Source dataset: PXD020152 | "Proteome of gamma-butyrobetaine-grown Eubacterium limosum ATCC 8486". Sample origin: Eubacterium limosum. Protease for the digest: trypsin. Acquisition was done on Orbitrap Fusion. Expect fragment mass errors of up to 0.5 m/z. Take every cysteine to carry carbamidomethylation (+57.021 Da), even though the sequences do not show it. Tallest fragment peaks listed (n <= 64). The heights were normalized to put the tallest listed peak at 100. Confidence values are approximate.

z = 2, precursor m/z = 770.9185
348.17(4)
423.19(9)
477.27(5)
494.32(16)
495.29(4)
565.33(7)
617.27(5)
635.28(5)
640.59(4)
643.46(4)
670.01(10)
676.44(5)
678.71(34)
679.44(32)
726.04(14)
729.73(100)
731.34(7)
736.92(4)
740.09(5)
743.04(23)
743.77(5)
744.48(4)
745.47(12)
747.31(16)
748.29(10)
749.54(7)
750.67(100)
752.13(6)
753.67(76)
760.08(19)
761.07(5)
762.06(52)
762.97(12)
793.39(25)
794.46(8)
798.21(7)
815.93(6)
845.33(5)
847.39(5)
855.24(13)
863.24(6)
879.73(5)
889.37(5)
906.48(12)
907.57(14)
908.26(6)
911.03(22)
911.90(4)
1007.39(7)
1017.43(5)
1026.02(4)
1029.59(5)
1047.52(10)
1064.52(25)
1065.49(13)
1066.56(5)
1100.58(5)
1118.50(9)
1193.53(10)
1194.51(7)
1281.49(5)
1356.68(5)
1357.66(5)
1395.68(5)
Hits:
#1 ALYEGTLDLAAYLK: tentative
#2 ALYEGTIDLAAYLK: tentative
I/L variants: identical fragment masses.
Neutral mass: 1539.822 Da
Assignments (best match):
ion	m/z
b3	348.17
y3	423.19
y4	494.32
y4 isotope	495.29
y5	565.33
b6-18	617.27
b6	635.28
y12-18^2	670.01
y12^2	678.71
b7-17	731.34
parent-18^2	762.06
y7	793.39
y7 isotope	794.46
b8-18	845.33
b8	863.24
y8-17	889.37
y8	906.48
b10-18	1029.59
b10	1047.52
y10	1064.52
y10 isotope	1065.49
b11-18	1100.58
b11	1118.50
y11	1193.53
y11 isotope	1194.51
b12	1281.49
y12	1356.68
y12 isotope	1357.66